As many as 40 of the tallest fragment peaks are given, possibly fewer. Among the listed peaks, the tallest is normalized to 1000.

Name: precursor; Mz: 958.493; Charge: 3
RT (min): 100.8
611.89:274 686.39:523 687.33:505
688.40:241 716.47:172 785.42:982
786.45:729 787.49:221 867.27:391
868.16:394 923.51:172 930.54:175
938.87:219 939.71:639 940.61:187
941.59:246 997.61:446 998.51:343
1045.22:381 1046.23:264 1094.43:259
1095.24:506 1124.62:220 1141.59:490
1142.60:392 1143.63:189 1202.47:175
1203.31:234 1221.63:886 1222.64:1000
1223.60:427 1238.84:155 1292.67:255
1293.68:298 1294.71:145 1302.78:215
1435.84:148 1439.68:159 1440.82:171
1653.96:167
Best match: [TMT6plex]-LDLDVPDSGPPVFAPSNHVSEAQPR (secure, 99%)
Cleavages seen: 12 of 24
From protein: Pleckstrin homology domain-containing family O member 2 (PLEKHO2, Q8TD55)
Species: Homo sapiens
Matched peaks: b(4) = 686.39; y(6) = 687.33; y(6) isotope = 688.40; b(5) = 785.42; y(7) = 786.45; y(7) isotope = 787.49; y(16) 2+ = 867.27; y(8) = 923.51; y(18) 2+ = 938.87; b(7) = 997.61; b(7) isotope = 998.51; y(20) 2+ = 1045.22; b(19) 2+ or y(21) 2+ = 1094.43; y(10) = 1124.62; b(9) = 1141.59; b(9) isotope = 1142.60; b(21) 2+ = 1202.47; y(11) = 1221.63; y(12) = 1292.67; y(13) = 1439.68; y(13) isotope = 1440.82

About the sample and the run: The specimen is from Homo sapiens. Conditions of this sample: material: GFP-trap pulldown from cultured cells; treatment: GFP-trap pull-down; method: TMT 10plex, high-pH fractionated, SPS-MS3, Proteome Discoverer result file. Enzymatic digestion was performed using trypsin. The spectra were recorded with CID fragmentation. Fragments were measured at unit resolution, so match them within 0.5 m/z.